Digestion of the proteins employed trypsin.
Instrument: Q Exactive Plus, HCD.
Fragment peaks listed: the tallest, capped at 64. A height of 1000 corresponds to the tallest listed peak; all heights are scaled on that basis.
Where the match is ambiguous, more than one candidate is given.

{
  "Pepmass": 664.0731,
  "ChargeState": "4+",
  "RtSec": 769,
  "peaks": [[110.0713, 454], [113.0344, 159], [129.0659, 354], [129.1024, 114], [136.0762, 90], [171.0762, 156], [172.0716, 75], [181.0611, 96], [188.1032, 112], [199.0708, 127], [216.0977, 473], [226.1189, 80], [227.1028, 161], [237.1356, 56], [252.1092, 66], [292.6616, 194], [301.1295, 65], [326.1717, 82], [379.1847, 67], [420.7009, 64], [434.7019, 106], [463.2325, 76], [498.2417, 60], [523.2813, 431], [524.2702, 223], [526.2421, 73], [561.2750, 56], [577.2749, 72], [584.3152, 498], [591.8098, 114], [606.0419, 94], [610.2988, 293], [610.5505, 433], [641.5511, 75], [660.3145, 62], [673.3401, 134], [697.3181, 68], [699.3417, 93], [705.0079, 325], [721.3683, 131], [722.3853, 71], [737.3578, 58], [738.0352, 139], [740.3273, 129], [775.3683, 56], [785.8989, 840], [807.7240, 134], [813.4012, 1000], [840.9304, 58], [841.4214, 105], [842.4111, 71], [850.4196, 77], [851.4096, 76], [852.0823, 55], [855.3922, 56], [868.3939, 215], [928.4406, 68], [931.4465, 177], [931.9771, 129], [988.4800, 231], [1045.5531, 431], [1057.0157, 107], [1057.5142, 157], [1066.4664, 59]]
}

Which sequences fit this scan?
TNPEVHNYQPQYHPNIHPSQPR (confident, 99%)

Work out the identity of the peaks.
110.0713 → imm H
136.0762 → imm Y
188.1032 → a2
199.0708 → b2-NH3
216.0977 → b2
226.1189 → internal QP
227.1028 → internal PE
237.1356 → internal VH
252.1092 → internal HN
292.6616 → y5++
301.1295 → internal YH
326.1717 → internal PEV
463.2325 → internal PEVH
523.2813 → y9++
524.2702 → y13+++
526.2421 → internal PQYH
577.2749 → internal PEVHN
584.3152 → y5
591.8098 → y10++
610.2988 → y20++++
610.5505 → y20++++ isotope
660.3145 → b6-H2O
673.3401 → y11++
705.0079 → y17+++
721.3683 → y6
738.0352 → y18+++
785.8989 → y13++
813.4012 → y20+++
840.9304 → y14-H2O++
841.4214 → y14-NH3++
851.4096 → y21+++
988.4800 → y16++
1045.5531 → y9
1057.0157 → y17++
1057.5142 → y17++ isotope
1066.4664 → b9-NH3